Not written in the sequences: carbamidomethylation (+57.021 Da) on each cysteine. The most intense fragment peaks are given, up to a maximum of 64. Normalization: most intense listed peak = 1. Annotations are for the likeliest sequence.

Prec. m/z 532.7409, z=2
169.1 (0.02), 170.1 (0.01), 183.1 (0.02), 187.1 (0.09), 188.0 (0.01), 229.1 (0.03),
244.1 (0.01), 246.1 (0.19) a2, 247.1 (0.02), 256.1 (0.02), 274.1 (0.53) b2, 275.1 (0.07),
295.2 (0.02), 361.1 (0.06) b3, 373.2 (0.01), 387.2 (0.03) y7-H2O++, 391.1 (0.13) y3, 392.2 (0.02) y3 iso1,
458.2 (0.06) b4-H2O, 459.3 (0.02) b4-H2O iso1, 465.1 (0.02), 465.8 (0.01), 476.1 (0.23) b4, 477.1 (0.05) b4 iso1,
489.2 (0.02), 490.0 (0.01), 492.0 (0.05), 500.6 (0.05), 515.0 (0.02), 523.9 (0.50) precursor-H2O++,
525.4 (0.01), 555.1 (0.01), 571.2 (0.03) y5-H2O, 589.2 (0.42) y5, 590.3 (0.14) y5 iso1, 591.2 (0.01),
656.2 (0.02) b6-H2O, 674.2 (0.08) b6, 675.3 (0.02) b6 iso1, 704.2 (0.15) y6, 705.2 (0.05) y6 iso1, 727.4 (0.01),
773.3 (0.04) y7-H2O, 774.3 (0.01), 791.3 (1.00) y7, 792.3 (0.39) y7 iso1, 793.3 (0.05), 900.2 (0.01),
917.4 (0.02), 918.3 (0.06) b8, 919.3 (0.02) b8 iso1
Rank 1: SWSDPTPM(ox)K
Confidence in the match: 0.99
Not ruled out: none in contention
PTMs: oxidation on M8 | Chemical formula: C46H69N11O16S | Calculated mass: 1063.4644 Da | Precursor mass error: +2.6 ppm | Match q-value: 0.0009 | Protein match: NMDA receptor synaptonuclear signaling and neuronal migration factor (NSMF, Q6X4W1) | Protein positions: 290-298 | Measured neutral mass: 1063.467 Da | Order not shown by the fragments: S1-W2, P5-T6, P7-M8

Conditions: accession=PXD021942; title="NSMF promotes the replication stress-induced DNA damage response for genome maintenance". Species: Homo sapiens. Recorded for this sample: strain: HEK293T; material: cell lysate; extract: FLAG-M2 immunoprecipitation, in-gel digest. The proteins had been digested by trypsin. The fragmentation method was CID, and the measurements were made on Orbitrap Fusion Lumos. Expect fragment mass errors of up to 0.5 m/z.